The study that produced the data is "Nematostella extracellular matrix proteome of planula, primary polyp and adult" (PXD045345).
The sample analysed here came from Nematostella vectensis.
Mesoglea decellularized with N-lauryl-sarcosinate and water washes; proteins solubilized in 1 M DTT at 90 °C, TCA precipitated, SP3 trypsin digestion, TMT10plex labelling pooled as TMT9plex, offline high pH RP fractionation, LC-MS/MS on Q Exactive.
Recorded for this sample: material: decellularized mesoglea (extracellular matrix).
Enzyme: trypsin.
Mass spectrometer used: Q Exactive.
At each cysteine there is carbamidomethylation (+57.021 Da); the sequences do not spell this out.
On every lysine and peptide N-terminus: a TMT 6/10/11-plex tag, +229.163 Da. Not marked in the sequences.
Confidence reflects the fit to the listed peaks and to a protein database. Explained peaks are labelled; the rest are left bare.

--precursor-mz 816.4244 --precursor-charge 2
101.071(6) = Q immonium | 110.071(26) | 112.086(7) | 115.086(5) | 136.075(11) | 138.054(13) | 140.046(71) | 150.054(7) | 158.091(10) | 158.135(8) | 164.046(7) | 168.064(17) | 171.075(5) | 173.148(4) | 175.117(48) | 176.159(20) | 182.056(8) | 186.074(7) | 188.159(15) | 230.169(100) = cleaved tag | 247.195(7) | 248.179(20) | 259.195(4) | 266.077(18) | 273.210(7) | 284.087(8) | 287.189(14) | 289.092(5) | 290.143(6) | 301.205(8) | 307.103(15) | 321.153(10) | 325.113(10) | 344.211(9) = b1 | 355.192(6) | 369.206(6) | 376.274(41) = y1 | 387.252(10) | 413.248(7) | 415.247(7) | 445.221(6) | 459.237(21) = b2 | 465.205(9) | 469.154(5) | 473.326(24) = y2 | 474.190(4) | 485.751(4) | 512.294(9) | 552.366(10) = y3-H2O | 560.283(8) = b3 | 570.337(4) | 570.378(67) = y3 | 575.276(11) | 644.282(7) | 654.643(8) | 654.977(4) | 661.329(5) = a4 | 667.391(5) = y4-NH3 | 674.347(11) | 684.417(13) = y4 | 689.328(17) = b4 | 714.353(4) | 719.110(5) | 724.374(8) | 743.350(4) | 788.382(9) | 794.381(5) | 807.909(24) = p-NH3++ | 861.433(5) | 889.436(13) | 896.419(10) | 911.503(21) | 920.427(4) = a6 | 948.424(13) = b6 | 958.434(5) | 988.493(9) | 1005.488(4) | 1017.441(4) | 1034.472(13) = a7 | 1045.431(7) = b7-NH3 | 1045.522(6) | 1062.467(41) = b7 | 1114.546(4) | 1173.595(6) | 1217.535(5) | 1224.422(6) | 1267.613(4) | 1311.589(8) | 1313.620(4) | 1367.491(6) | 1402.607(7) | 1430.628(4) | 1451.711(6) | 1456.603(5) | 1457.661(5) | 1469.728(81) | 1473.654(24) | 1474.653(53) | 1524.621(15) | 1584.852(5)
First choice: NDTEQMNPPK
Certainty: 99%
Other candidates: none in contention
Theoretical neutral mass: 1630.8391 Da; Cleavages seen: 8 of 9; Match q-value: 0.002; Stretches of unproven order: Q5-M6